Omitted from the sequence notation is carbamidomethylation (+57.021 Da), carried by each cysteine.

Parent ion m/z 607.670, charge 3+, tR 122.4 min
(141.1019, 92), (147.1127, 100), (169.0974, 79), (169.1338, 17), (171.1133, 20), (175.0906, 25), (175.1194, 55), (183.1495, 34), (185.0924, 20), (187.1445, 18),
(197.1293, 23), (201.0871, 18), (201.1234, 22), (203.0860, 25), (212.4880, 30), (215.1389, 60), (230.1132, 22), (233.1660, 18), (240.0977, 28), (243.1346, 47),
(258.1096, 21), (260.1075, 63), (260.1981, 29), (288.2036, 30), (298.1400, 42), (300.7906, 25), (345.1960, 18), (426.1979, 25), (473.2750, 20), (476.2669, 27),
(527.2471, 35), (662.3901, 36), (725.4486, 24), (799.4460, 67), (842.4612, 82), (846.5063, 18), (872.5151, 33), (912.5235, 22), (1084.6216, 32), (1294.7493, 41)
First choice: PAEQTPLTALHMASLIK
Match confidence: confident
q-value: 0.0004
Measured neutral mass: 1819.988 Da
Matched peaks: {"141.10": "a2+", "147.11": "y1+", "169.10": "b2+", "175.09": "int. MA-CO", "187.14": "y3++", "197.13": "int. LT-H2O", "201.09": "int. AE", "201.12": "int. SL", "203.09": "int. MA", "215.14": "int. LT", "230.11": "int. QT", "240.10": "int. EQ-H2O", "258.11": "int. EQ", "260.20": "y2+", "298.14": "b3+", "426.20": "b4+", "527.25": "b5+", "662.39": "y6+", "799.45": "y7+", "912.52": "y8+", "1084.62": "y10+", "1294.75": "y12+"}

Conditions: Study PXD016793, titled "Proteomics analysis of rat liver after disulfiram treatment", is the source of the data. The sample derives from Rattus norvegicus. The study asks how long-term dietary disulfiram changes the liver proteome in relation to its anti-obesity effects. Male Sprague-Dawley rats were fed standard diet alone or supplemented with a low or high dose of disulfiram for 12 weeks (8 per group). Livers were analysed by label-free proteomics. Sample conditions: strain: Sprague-Dawley; material: liver; treatment: none (standard diet alone); dose: 0 mg/kg body weight; medium: standard diet; time: 12 weeks. The protein sample was treated with trypsin for digestion. Data were collected with HCD fragmentation on Q Exactive.